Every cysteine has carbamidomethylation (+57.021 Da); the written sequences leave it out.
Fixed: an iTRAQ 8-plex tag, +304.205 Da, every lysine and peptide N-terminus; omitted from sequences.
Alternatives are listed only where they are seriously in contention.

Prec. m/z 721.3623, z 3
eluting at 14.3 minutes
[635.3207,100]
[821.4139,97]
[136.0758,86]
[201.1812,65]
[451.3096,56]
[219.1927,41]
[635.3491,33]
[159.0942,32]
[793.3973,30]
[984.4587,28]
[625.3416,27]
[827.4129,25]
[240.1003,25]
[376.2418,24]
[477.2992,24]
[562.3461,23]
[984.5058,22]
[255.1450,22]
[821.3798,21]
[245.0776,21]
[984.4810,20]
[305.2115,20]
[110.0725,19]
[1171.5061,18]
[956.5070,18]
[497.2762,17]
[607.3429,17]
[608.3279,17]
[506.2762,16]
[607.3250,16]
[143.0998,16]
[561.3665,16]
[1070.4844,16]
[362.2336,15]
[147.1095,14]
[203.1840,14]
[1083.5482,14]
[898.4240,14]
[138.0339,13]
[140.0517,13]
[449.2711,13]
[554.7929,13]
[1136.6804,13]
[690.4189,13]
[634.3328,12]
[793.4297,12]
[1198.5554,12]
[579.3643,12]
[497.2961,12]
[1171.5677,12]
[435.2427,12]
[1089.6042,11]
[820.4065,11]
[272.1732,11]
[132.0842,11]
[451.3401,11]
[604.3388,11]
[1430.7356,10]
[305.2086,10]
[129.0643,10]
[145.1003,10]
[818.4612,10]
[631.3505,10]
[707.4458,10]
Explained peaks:
451.31  y1
707.45  y3
362.23  b1
449.27  b2
635.32  b4
821.41  b5
984.48  b6
1083.55  b7
1198.56  b8
561.37  y2-H2O
562.35  y2-NH3
690.42  y3-NH3
818.46  y4-NH3
820.41  y10-NH3²⁺
607.34  a4
136.08  imm. Y
159.09  imm. W
305.21  tag ion
Ranked matches:
* GSGEWYVDEQQQK | 0.99
Modifications: only the fixed ones | Molecular formula: C81[13C]14H144N24[15N]2O31 | Backbone bonds with an ion: 9 of 12 | Neutral mass: 2161.065 Da

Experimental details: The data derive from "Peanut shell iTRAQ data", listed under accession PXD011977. The origin of the sample is Arachis hypogaea. Experimental condition: run type: fraction series; material: shell; extract: high-pH reversed-phase peptide fraction; itraq channels: mixed treatment conditions. enzyme=trypsin. MS used: TripleTOF 5600.